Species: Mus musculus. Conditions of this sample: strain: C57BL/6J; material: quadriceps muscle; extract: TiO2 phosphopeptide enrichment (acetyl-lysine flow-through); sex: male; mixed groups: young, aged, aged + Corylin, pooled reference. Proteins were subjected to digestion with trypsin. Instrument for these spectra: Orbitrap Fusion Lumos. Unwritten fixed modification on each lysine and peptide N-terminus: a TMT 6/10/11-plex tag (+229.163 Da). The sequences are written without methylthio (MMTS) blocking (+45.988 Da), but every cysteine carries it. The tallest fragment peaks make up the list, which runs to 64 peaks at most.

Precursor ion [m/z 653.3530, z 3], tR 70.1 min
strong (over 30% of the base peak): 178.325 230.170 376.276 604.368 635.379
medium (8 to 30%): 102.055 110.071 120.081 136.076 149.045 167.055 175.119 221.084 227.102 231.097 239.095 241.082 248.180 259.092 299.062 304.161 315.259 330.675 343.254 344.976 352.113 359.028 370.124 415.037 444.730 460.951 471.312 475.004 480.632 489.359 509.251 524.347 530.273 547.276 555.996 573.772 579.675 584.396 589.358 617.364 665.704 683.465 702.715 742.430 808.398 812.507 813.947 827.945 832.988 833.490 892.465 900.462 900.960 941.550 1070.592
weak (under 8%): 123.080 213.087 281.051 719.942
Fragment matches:
ion	m/z
E immonium	102.06
y1	175.12
intact tag	230.17
y2	304.16
a1	315.26
y5(2+)	330.68
b1	343.25
y7(2+)	444.73
b2	471.31
y8(2+)	509.25
y9(2+)	573.77
b3	584.40
b4	683.47
y13(2+)	808.40
b5	812.51
b12(2+)	827.95
b13(2+)	892.47
b6	941.55
b7	1070.59
Leading candidate: IQLVEEELDRAQ(deam)ER
Confidence in the match: 98%
PTMs: deamidation on Q12; Chemical formula: C80[13C]4H141N22[15N]O30; Theoretical neutral mass: 1957.0319 Da; Share of listed intensity explained: 33%; Cleavages seen: 10 of 13; Residues the ladder does not order: L8-D9, R10-Q12